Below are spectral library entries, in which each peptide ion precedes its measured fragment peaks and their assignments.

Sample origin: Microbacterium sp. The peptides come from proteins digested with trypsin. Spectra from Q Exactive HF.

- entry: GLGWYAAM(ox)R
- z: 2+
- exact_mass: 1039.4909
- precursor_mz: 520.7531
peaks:
72.081;47
74.061;15
84.045;12
84.081;25
86.097;100 imm L/I
101.071;4
110.072;6
112.087;4 imm R-NH3
114.043;3
120.081;12
129.102;51
130.066;5
132.081;12
136.076;19 imm Y
143.118;79 a2
159.092;85 imm W
170.059;5
171.113;27 b2
171.149;4
173.129;14
175.120;20 y1
185.092;4
187.087;12
201.124;13
216.114;31 internal GW-CO
228.134;4 b3
232.141;10
244.108;20 internal GW
301.061;4
312.168;5
322.156;3 y2
361.184;17
386.218;11
393.192;6 y3
400.234;20 y4-CH4SO
464.228;18 y4
563.295;46 y5-CH4SO
575.297;20
579.364;4
580.360;6
581.369;7
627.295;41 y5
692.288;16
749.376;4 y6-CH4SO
771.433;4
806.388;20
820.380;4
870.393;14 y7
Estimated probability: 0.99

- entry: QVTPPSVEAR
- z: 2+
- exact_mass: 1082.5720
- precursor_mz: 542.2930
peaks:
83.061;6
84.081;10
86.097;20
101.071;5 a1
136.076;11
171.112;11 internal TP-CO
175.119;6 y1
182.129;54
183.113;30
199.107;6 internal TP
200.139;50 a2
210.124;29 b2-H2O
211.108;9 b2-NH3
228.134;30 b2
246.156;28 y2
267.144;10
311.171;10 b3-H2O
312.157;9 b3-NH3
329.180;8 b3
561.300;9 y5
658.350;67 y6
755.404;100 y7
812.440;7
856.455;57 y8
Estimated probability: 0.99